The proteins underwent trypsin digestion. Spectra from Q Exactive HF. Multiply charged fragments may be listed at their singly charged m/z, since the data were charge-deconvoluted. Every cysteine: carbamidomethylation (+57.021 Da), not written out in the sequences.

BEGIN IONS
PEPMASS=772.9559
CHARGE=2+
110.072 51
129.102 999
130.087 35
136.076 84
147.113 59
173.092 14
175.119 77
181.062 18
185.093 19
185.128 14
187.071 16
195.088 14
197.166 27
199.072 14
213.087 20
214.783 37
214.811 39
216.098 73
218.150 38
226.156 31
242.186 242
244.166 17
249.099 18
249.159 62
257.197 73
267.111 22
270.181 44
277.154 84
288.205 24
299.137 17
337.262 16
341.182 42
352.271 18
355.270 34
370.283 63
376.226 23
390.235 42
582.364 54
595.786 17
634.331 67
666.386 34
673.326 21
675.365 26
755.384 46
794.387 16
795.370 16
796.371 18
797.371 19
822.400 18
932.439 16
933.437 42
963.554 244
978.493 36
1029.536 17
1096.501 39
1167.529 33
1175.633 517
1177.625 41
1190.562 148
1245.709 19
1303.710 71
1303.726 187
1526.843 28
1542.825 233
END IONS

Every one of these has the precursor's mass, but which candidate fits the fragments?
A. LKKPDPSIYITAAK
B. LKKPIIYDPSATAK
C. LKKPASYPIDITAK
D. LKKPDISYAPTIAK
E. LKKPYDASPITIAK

Answer A: LKKPDPSIYITAAK. b and y ion matches: 10 for A, 7 for B, 6 for C, 8 for D and 6 for E.

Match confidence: almost certain, 99%
Assignments: 129.102 y1-H2O, 130.087 y1-NH3, 136.076 immonium Y, 147.113 y1, 218.150 y2, 242.186 b2, 341.182 internal KPD, 352.271 b3-H2O, 370.283 b3, 390.235 y4, 582.364 b5, 666.386 y6, 963.554 y9, 1175.633 y11, 1303.726 y12